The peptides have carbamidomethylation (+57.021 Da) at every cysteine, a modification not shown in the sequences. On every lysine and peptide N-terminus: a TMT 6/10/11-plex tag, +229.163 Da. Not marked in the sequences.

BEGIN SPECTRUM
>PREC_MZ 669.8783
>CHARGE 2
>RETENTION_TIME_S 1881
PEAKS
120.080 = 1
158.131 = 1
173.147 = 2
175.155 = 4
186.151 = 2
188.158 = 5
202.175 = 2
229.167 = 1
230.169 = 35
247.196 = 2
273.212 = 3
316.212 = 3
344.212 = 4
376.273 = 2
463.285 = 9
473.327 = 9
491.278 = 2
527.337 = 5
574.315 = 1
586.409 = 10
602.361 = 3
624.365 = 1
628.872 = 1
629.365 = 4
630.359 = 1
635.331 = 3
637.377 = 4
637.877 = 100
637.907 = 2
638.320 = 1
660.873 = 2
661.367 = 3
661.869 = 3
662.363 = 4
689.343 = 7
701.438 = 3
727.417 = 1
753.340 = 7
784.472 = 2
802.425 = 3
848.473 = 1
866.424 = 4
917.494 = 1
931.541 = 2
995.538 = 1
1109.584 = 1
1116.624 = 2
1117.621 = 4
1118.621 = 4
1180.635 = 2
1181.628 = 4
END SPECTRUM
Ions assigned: 120.08 imm(F), 230.17 intact tag, 344.21 b1+, 376.27 y1+, 463.29 a2+, 473.33 y2+, 491.28 b2+, 574.32 b3-CH4SO+, 586.41 y3+, 637.88 precursor-CH4SO++, 660.87 precursor-H2O++, 661.37 precursor-NH3++, 661.87 precursor-NH3++ isotope, 689.34 b4-CH4SO+, 701.44 y4+, 753.34 b4+, 784.47 y5-CH4SO+, 802.43 b5-CH4SO+, 848.47 y5+, 866.42 b5+, 931.54 y6-CH4SO+, 995.54 y6+
What it could be:
  NFM(+15.99)DLPK - very strong
Mods: oxidation on M3
Elemental formula: C55[13C]8H101N11[15N]2O16S
Calculated monoisotopic mass: 1337.7419 Da
Cleavages seen: 6 of 6

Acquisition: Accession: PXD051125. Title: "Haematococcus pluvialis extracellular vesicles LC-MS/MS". The study profiles the proteins of extracellular vesicles isolated from the culture medium of the microalga Haematococcus pluvialis at three growth stages (green vegetative motile, green nonmotile, red nonmotile cyst), grown under high light and sodium acetate stress. Two biological replicates per stage were TMT-labelled, pooled, and fractionated by HPLC before LC-MS/MS. Sample conditions: organism: Haematococcus pluvialis; material: extracellular vesicles from culture medium; treatment: high light (350 µmol/m2/s) and sodium acetate (45 mM) stress; extract: exosome protein extraction kit, tryptic peptides; method: TMT labelling, HPLC fractionation, LC-MS/MS. For digestion, trypsin was used.